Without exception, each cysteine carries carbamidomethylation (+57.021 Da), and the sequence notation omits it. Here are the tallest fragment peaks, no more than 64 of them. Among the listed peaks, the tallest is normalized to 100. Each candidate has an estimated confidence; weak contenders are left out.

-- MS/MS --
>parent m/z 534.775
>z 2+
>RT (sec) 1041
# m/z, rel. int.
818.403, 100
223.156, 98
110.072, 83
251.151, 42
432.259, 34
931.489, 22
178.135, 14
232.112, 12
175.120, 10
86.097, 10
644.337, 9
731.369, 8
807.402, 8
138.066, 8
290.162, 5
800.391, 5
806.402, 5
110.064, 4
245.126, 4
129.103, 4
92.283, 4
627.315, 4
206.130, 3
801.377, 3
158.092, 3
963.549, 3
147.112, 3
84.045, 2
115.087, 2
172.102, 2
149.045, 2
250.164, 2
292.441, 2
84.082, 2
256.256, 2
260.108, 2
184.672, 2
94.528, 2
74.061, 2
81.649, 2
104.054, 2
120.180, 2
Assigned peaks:
818.403	y8
223.156	a2
110.072	immonium H
251.151	b2
432.259	y4
931.489	y9
175.120	y1
86.097	immonium L/I
644.337	y6
731.369	y7
807.402	b8
800.391	y8-18
245.126	y2-17
627.315	y6-17
801.377	y8-17
158.092	y1-17
Shortlist: {"HISSPDGISR": "99%"}
Mods: none | Formula: C44H73N15O16 | Calculated mass: 1067.5360 Da | Intensity explained: 82% | Bonds covered: 7 of 9 | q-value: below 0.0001 | Protein match: NAD(P)-binding domain-containing protein (FUG_LOCUS257620, A0A2H3FI94) | Residues the ladder does not order: P5-D6, G7-I8

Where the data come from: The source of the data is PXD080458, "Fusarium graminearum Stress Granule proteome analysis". The sample analysed here came from Fusarium graminearum. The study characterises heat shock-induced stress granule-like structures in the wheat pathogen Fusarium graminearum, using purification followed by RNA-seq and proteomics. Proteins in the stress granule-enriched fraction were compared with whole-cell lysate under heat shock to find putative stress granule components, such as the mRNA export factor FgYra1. Conditions of this sample: extract: stress granule-enriched fraction. Peptides were generated by digestion with trypsin. Recorded on Q Exactive.